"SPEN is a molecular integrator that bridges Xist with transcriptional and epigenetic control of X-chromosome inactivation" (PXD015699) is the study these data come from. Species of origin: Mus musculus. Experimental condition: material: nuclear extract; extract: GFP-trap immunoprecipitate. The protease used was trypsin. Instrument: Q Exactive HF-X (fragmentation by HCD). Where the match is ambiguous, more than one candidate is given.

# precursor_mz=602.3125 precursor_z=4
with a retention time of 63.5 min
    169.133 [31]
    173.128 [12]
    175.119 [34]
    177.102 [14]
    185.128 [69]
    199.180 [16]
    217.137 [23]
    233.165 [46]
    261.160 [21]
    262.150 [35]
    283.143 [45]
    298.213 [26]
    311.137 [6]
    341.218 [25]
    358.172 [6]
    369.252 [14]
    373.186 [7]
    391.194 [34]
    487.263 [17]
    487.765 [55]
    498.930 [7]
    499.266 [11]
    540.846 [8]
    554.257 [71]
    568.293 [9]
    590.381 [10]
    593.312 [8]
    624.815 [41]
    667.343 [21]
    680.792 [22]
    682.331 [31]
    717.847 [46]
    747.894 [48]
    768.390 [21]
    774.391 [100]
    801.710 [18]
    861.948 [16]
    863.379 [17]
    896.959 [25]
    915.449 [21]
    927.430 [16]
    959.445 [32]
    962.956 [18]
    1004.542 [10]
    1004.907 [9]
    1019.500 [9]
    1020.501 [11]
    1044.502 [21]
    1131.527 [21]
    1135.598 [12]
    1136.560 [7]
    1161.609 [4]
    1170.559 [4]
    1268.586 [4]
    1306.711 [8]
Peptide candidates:
1) ALLALAKVDENHSEFTLYESR - 99%
Elemental formula: C107H168N28O35
Matched intensity: 37%
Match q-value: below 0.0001
Protein match: AT-rich interactive domain-containing protein 1A (Arid1a, A2BH40)
Position in protein: 2235-2255
Organism: Mus musculus
Measured neutral mass: 2405.221 Da
Marked peaks: 175.119 = y1, 185.128 = b2, 262.150 = y2, 298.213 = b3, 369.252 = b4, 373.186 = y3-H2O, 391.194 = y3, 554.257 = y4, 667.343 = y5, 768.390 = y6, 861.948 = b16-NH3(2+), 863.379 = y14(2+), 915.449 = y7, 927.430 = y15(2+), 962.956 = y16(2+), 1019.500 = y17(2+), 1044.502 = y8, 1131.527 = y9, 1268.586 = y10